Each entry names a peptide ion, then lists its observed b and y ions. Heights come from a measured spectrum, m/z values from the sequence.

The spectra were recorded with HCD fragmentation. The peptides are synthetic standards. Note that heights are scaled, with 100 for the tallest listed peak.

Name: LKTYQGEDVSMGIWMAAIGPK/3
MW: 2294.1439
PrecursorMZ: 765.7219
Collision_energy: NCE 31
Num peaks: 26
147.1128 6 y1
242.1863 6 b2
244.1656 10 y2
301.1870 28 y3
414.2711 13 y4
437.2362 7 y8++
485.3082 13 y5
556.3453 41 y6
561.2773 2 b10++
634.3559 2 b5
655.3083 2 b12++
687.3858 55 y7
691.3774 2 b6
804.8900 4 b14++
820.4199 5 b7
870.4102 2 b15++
873.4651 100 y8
935.4469 11 b8
986.5492 11 y9
1034.5153 9 b9
1043.5707 29 y10
1121.5474 9 b10
1174.6111 6 y11
1261.6432 5 y12
1309.6093 16 b12
1422.6934 8 b13

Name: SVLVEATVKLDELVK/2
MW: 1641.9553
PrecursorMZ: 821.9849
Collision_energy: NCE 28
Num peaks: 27
147.1128 39 y1
187.1077 42 b2
246.1812 19 y2
300.1918 100 b3
359.2653 8 y3
399.2602 32 b4
488.3079 23 y4
528.3028 16 b5
558.3372 7 y10++
599.3399 22 b6
603.3348 9 y5
622.8585 26 y11++
672.3926 55 y12++
700.3876 5 b7
716.4189 19 y6
728.9347 100 y13++
844.5139 43 y7
943.5823 26 y8
1040.6350 6 b10
1044.6299 50 y9
1115.6670 57 y10
1155.6620 9 b11
1244.7096 86 y11
1284.7046 17 b12
1343.7781 33 y12
1397.7886 6 b13
1496.8571 7 b14

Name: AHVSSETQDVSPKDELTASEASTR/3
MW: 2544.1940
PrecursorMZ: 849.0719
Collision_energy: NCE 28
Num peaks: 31
209.1033 100 b2
308.1717 47 b3
395.2037 6 b4
434.2358 4 y4
563.2784 2 y5
611.2784 4 b6
650.3104 9 y6
702.8519 17 y13++
712.3260 4 b7
721.3475 9 y7
746.3679 9 y14++
795.9021 11 y15++
805.8683 2 b15++
822.3952 15 y8
840.3846 6 b8
853.4156 2 y16++
917.4449 2 y17++
935.4792 6 y9
955.4116 11 b9
967.9687 11 y18++
1032.4900 4 y19++
1054.4800 6 b10
1064.5219 4 y10
1076.0060 15 y20++
1119.5221 60 y21++
1141.5120 9 b11
1169.0563 60 y22++
1179.5488 11 y11
1307.6438 2 y12
1404.6965 13 y13
1491.7285 11 y14

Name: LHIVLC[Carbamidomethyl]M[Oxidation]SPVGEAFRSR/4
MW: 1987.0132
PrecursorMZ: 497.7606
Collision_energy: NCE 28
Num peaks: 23
175.1190 2 y1
251.1503 16 b2
318.6824 3 y5++
340.1858 14 y9+++
364.2343 11 b3
368.7124 4 b6++
411.7145 13 y7++
442.2301 3 b7++
461.2487 12 y8++
463.3027 14 b4
471.5518 3 y12+++
509.2465 2 y13+++
509.7751 100 y9++
553.2911 43 y10++
576.3868 16 b5
605.3078 4 b16+++
625.6503 3 y16+++
626.8088 14 y11++
636.3576 1 y5
706.8241 3 y12++
736.4174 9 b6
883.4528 2 b7
970.4849 1 b8

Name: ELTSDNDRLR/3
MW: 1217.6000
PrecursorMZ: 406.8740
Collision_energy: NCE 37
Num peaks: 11
175.1190 44 y1
222.6557 58 y3++
243.1339 3 b2
280.1692 10 y4++
288.2030 22 y2
337.1906 100 y5++
394.7041 29 y6++
438.2201 90 y7++
444.3041 6 y3
488.7440 63 y8++
545.2860 3 y9++

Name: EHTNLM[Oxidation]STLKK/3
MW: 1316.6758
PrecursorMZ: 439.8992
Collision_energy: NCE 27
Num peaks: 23
147.1128 19 y1
241.6033 1 b4++
245.1734 4 y4++
267.1088 27 b2
275.2078 15 y2
288.6894 9 y5++
298.1454 4 b5++
362.2071 18 y6++
368.1565 5 b3
371.6631 6 b6++
388.2918 17 y3
418.7491 11 y7++
475.7706 8 y8++
482.1994 32 b4
489.3395 23 y4
526.2944 37 y9++
576.3715 100 y5
586.2924 6 b10++
594.8239 6 y10++
595.2834 58 b5
723.4069 18 y6
742.3188 3 b6
836.4910 4 y7

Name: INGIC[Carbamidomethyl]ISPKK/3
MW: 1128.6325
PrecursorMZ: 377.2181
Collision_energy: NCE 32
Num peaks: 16
147.1128 23 y1
186.6339 1 y3++
228.1343 8 b2
230.1499 3 y4++
275.2078 27 y2
285.1557 35 b3
366.7073 21 y6++
372.2605 100 y3
398.2398 3 b4
423.2493 4 y7++
451.7600 4 y8++
459.2926 87 y4
572.3766 34 y5
732.4073 99 y6
845.4913 7 y7
902.5128 7 y8